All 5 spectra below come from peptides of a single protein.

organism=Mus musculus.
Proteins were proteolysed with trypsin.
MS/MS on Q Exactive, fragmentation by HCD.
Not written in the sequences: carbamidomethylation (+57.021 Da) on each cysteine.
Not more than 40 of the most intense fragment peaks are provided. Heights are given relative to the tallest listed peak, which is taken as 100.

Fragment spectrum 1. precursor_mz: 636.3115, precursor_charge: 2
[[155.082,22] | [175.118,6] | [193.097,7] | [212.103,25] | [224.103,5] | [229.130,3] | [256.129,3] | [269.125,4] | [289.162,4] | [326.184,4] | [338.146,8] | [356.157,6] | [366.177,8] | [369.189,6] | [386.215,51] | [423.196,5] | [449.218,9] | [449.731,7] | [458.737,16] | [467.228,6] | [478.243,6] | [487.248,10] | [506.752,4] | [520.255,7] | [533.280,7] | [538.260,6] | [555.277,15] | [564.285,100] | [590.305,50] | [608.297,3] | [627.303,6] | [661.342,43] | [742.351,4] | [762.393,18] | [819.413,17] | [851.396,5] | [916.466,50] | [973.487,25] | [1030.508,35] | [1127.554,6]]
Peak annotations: 175.12 y1 +R, 289.16 y3 +GG, 386.22 y4 +P, 533.28 y5 +F, 590.31 y6 +G, 661.34 y7 +A, 762.39 y8 +T, 819.41 y9 +G, 916.47 y10 +P, 458.74 y10²⁺, 973.49 y11 +G, 487.25 y11²⁺, 1030.51 y12 +G, 1127.55 y13 +P, 564.29 y13²⁺, 356.16 b5, 369.19 y4-NH3, 449.73 y10-H2O²⁺, 478.24 y11-H2O²⁺, 506.75 y12-H2O²⁺, 555.28 y13-H2O²⁺, 224.10 b3-H2O, 338.15 b5-H2O, 627.30 p-H2O²⁺, 155.08 int PG, 212.10 int PGG, 256.13 int PGT, 269.13 int GGPG, 366.18 int PGGPG, 467.23 int PGGPGT
Proposed sequence: GSPGGPGTAGFPGGR (0.99)

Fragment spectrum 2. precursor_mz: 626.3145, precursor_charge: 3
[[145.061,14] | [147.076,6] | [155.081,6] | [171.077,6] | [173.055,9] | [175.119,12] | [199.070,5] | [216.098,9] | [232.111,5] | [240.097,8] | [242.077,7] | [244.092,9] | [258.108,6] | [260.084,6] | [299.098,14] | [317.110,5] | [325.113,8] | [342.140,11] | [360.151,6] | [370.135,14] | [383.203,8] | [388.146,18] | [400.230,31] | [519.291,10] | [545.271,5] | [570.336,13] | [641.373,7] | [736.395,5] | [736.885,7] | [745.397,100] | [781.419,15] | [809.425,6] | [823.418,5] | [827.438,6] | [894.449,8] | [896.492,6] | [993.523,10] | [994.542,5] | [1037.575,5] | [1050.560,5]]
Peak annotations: 175.12 y1 +R, 400.23 y4 +PGA, 570.34 y6 +GI, 641.37 y7 +A, 896.49 y10 +PGT, 1050.56 y12 +GP, 745.40 y16²⁺, 809.43 y18²⁺ +GA, 173.06 b2 +GD, 260.08 b3 +S, 317.11 b4 +G, 388.15 b5 +A, 383.20 y4-NH3, 736.40 y16-H2O²⁺, 736.89 y16-NH3²⁺, 242.08 b3-H2O, 299.10 b4-H2O, 370.14 b5-H2O, 145.06 a2, 360.15 a5, 155.08 int PG, 216.10 int SGA
Proposed sequence: GDSGAPGERGPPGTAGIPGAR (0.99)

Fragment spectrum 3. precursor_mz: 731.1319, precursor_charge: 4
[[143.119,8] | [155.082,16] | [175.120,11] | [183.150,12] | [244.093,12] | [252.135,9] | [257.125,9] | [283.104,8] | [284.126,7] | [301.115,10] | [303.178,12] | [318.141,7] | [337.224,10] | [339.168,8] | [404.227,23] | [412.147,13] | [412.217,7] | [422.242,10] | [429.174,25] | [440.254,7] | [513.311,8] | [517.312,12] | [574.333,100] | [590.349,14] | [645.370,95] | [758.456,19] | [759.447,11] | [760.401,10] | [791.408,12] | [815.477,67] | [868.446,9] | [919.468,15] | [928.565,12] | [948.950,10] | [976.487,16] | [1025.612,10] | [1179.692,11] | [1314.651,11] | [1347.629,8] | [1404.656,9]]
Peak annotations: 175.12 y1 +R, 303.18 y3 +GA, 404.23 y4 +T, 517.31 y5 +L, 574.33 y6 +G, 645.37 y7 +A, 758.46 y8 +I, 815.48 y9 +G, 928.57 y10 +L, 1025.61 y11 +P, 513.31 y11²⁺, 1179.69 y13 +PG, 590.35 y13²⁺, 244.09 b3 +GDA, 301.12 b4 +G, 429.17 b5 +Q, 1347.63 b15, 1404.66 b16 +G, 948.95 b22²⁺, 283.10 b4-H2O, 412.15 b5-NH3, 155.08 int PG, 252.14 int GPP, 257.13 int AGQ, 284.13 int PGE, 339.17 int PPGS, 422.24 int PGPLG
Proposed sequence: GDAGQPGEKGPPGAQGPPGSPGPLGIAGLTGAR (0.99)

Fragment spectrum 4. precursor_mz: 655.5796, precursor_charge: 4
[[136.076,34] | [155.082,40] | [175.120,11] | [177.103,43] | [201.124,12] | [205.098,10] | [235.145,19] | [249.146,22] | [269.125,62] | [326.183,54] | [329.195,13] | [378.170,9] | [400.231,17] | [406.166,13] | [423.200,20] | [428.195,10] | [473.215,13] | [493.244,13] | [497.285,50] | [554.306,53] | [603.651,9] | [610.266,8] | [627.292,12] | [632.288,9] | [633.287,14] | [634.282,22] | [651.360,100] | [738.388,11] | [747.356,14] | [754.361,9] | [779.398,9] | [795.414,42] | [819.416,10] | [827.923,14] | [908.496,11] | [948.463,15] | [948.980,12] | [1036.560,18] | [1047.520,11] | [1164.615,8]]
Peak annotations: 175.12 y1 +R, 329.20 y3 +GP, 400.23 y4 +A, 497.29 y5 +P, 249.15 y5²⁺, 554.31 y6 +G, 651.36 y7 +P, 326.18 y7²⁺, 738.39 y8 +S, 795.41 y9 +G, 908.50 y10 +I, 1036.56 y12 +GA, 1164.62 y13 +Q, 779.40 y18²⁺, 827.92 y19²⁺ +P, 205.10 b2 +GF, 473.22 b5 +PGN, 627.29 b7 +PG, 819.42 y19-NH3²⁺, 610.27 b7-NH3, 177.10 a2, 155.08 int PG, 269.13 int PGN, 423.20 int PGNPG, 493.24 int PGPPGS
Proposed sequence: GFPGNPGPPGSPGAAGHQGAIGSPGPAGPR (0.99)

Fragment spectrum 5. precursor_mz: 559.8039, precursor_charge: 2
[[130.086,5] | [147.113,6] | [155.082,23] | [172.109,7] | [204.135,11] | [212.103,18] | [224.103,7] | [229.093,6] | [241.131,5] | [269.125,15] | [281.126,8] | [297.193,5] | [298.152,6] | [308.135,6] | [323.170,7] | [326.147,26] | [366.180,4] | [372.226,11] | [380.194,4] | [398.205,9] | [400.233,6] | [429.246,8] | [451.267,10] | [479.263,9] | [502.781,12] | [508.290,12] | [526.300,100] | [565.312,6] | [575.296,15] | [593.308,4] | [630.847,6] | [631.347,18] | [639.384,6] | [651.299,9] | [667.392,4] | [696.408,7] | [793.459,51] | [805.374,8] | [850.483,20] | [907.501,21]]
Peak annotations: 147.11 y1 +K, 204.14 y2 +G, 372.23 y4 +PA, 429.25 y5 +G, 526.30 y6 +P, 639.38 y7 +L, 696.41 y8 +G, 793.46 y9 +P, 850.48 y10 +G, 907.50 y11 +G, 502.78 y12²⁺ +P, 212.10 b3 +GGP, 269.13 b4 +G, 326.15 b5 +G, 593.31 b8 +PGL, 130.09 y1-NH3, 308.14 b5-H2O, 575.30 b8-H2O, 241.13 a4, 298.15 a5, 565.31 a8, 155.08 int GP, 323.17 int PGPA, 366.18 int PGGPG, 380.19 int PGPAG, 479.26 int PGGPGL
Proposed sequence: GGPGGPGLPGPAGK (0.99)

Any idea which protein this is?
Collagen alpha-1(III) chain (Col3a1, P08121).

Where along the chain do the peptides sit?
GGPGGPGLPGPAGK (596-609), GDSGAPGERGPPGTAGIPGAR (674-694), GSPGGPGTAGFPGGR (863-877), GDAGQPGEKGPPGAQGPPGSPGPLGIAGLTGAR (923-955), GFPGNPGPPGSPGAAGHQGAIGSPGPAGPR (1109-1138).

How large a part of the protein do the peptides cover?
113 of its 1464 residues (8%).